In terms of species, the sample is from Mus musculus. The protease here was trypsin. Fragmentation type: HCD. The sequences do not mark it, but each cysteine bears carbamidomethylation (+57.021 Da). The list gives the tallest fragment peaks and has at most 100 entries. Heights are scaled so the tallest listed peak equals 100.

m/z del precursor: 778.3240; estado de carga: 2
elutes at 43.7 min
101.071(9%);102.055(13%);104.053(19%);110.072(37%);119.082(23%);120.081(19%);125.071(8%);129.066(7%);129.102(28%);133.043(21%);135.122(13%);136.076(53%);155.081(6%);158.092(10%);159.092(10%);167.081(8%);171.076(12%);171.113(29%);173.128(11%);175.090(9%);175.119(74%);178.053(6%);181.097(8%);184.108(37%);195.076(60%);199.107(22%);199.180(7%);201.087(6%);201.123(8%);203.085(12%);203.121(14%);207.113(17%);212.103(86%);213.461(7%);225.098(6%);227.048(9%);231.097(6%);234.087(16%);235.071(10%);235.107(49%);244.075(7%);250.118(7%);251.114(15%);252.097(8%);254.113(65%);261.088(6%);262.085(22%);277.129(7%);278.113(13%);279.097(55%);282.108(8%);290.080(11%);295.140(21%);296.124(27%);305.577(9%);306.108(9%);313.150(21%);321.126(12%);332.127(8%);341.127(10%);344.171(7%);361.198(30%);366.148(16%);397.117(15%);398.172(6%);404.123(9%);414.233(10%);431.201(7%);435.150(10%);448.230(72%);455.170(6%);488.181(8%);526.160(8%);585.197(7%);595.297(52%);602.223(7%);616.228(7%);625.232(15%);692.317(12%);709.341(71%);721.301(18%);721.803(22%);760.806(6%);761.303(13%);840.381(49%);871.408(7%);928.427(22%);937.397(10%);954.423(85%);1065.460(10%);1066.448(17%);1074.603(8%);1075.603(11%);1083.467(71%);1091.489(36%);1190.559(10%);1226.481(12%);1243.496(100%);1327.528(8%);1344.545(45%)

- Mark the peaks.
  1243.496 = y9, 212.103 = b2, 954.423 = y7, 175.119 = y1, 448.230 = y3, 1083.467 = y8, 709.341 = y5, 195.076 = b2-NH3, 595.297 = y4, 235.107 = internal-FS, 840.381 = y6, 1344.545 = y10, 184.108 = a2, 361.198 = y2, 171.113 = internal-PT-CO, 296.124 = b3-NH3, 199.107 = internal-PT, 262.085 = internal-TC, 721.803 = y11++ isotope, 313.150 = b3, 133.043 = imm. C(cam), 295.140 = b3-H2O, 104.053 = imm. M, 120.081 = imm. F, 721.301 = y11++, 207.113 = internal-FS-CO, 1066.448 = y8-NH3, 102.055 = imm. E, 1226.481 = y9-NH3, 692.317 = y5-NH3, 290.080 = internal-CE, 937.397 = y7-NH3, 1065.460 = y8-H2O, 158.092 = y1-NH3, 159.092 = imm. W, 404.123 = internal-CEN, 1327.528 = y10-NH3, 488.181 = internal-PTCE, 181.097 = internal-PT-H2O, 602.223 = b5, 431.201 = y3-NH3, 585.197 = b5-NH3, 344.171 = y2-NH3, 244.075 = internal-TC-H2O, 455.170 = b4-H2O

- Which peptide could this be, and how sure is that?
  {"NPTCENMNFSWR": "99%"}